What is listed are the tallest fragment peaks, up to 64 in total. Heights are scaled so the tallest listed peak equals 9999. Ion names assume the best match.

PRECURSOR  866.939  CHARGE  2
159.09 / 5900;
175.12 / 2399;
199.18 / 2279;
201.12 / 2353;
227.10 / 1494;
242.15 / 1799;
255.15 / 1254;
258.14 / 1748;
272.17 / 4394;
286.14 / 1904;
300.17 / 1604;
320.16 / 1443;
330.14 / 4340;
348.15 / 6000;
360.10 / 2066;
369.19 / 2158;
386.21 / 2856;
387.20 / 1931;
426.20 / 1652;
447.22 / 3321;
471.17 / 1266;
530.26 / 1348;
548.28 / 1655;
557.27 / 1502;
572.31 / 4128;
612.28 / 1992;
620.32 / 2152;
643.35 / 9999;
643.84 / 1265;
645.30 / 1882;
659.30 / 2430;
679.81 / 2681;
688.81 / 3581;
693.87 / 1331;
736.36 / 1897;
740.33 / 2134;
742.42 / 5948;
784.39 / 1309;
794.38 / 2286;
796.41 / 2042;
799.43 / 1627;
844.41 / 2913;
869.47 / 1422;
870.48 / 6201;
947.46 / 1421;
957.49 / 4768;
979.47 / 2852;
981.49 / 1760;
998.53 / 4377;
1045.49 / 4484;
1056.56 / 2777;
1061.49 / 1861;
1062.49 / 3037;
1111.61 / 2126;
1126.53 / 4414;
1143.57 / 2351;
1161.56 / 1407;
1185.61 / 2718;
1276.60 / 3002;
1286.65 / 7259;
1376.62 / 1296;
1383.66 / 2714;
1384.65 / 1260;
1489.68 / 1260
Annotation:
  620.32 y6
  844.41 y8
  957.49 y9
  1056.56 y10
  1185.61 y11
  1286.65 y12
  643.84 y12^2+
  348.15 b3
  447.22 b4
  258.14 y2-18
  330.14 b3-18
  530.26 b5-18
  659.30 b6-18
  320.16 a3
Ranked matches:
1. [Acetyl]-ASFVTEVLSHSGSLEK, 90%
Modifications: acetylation on the N-terminus
Formula: C76H121N19O27
Matched intensity: 25%
Backbone bonds with an ion: 7 of 15
Residues whose order the peaks leave open: A1-F3, S9-H10, S11-K16

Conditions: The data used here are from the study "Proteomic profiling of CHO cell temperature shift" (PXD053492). The analysed material came from Cricetulus griseus. The sample: strain: CHO-K1 (monoclonal antibody producing); material: cells; medium: SFM-II; treatment: temperature shift to 31 °C. Proteins were subjected to digestion with trypsin. Tandem mass spectra were obtained on Orbitrap Eclipse by means of HCD fragmentation.